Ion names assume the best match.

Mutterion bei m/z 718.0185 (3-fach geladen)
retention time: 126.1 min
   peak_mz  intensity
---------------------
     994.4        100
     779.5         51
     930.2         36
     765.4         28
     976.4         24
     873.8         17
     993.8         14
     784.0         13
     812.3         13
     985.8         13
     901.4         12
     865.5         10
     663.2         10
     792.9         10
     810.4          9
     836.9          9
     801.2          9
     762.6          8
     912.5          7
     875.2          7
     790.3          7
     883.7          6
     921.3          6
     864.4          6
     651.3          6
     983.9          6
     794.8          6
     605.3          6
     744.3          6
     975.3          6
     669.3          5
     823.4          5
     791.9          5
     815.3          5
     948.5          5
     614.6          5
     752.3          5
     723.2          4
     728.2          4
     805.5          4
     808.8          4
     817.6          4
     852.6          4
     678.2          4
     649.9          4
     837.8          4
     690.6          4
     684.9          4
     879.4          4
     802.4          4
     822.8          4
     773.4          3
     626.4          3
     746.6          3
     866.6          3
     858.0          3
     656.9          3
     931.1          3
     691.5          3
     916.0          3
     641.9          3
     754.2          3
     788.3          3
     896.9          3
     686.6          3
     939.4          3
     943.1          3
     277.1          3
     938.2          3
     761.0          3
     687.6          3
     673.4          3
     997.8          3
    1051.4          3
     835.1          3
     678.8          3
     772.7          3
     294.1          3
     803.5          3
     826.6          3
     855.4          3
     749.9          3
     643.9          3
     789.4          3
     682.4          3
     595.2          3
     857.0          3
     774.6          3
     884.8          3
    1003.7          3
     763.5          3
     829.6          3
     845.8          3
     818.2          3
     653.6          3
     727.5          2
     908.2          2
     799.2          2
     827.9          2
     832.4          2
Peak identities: y2 +QF = 294.1, b7 = 810.4, b15^2+ = 873.8, b16^2+ +L = 930.2, b17^2+ +Q = 994.4, y7 or b13^2+ = 779.5, y13-H2O^2+ or y13-NH3^2+ = 801.2
Top candidate: DAAEFFEFC(+57.02)KKIASTLQF
Match confidence: high
Modified residues: carbamidomethylation on C9 | Elemental formula: C100H146N22O29S | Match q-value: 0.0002 | Protein match: Ubiquitin-activating enzyme E1 1 (ptr3, O94609) | Residues: 317-334 | Stretches of unproven order: D1-E7, F8-T15

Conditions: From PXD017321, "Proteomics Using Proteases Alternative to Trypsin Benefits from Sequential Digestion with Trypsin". Sample species: Schizosaccharomyces pombe OY26. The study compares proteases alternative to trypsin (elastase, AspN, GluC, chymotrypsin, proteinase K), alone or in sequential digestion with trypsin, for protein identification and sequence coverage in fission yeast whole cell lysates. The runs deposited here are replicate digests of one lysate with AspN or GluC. The proteins were cleaved with Asp-N. MS2 spectra: CID, acquired on LTQ Orbitrap Elite. Fragment tolerance: 0.5 m/z.